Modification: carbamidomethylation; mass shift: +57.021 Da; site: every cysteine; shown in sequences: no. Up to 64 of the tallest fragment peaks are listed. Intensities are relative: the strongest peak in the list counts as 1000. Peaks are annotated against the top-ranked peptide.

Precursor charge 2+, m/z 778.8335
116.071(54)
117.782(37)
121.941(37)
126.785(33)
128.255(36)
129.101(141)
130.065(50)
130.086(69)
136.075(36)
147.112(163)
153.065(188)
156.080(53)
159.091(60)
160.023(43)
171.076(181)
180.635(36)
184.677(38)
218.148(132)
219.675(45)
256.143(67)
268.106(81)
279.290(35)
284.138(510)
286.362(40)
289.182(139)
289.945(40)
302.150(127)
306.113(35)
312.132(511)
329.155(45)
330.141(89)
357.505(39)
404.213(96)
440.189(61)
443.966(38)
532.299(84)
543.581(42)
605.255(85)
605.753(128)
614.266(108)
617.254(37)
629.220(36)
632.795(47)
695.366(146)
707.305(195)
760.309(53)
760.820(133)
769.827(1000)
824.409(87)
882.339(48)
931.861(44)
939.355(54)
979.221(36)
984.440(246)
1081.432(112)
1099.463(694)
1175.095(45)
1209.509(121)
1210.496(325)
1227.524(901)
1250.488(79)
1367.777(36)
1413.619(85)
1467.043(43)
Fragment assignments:
* 147.112 = y1 +K
* 218.148 = y2 +A
* 289.182 = y3 +A
* 404.213 = y4 +D
* 695.366 = y6 +YK
* 824.409 = y7 +E
* 984.440 = y8 +C
* 1099.463 = y9 +D
* 1227.524 = y10 +Q
* 614.266 = y10^2
* 707.305 = y11^2 +W
* 330.141 = b2 +[Acetyl]-TW
* 129.101 = y1-H2O
* 130.086 = y1-NH3
* 1209.509 = y10-H2O
* 1210.496 = y10-NH3
* 605.255 = y10-H2O^2
* 605.753 = y10-NH3^2
* 312.132 = b2-H2O
* 440.189 = b3-H2O
* 116.071 = a1
* 302.150 = a2
* 769.827 = precursor-H2O^2
* 136.075 = imm Y
* 159.091 = imm W
Peptide call: [Acetyl]-TWQDCEYKDAAK, confident, 99%
Mods: acetylation on the N-terminus
Elemental formula: C67H97N17O24S
Share of listed intensity explained: 68%
Source protein: Kininogen-1 (KNG1, P01042)
Residues: 90-101
Species: Homo sapiens
Precursor neutral mass: 1555.652 Da

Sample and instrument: Sample organism: Homo sapiens. Protease: trypsin. Precursor fragmentation: HCD.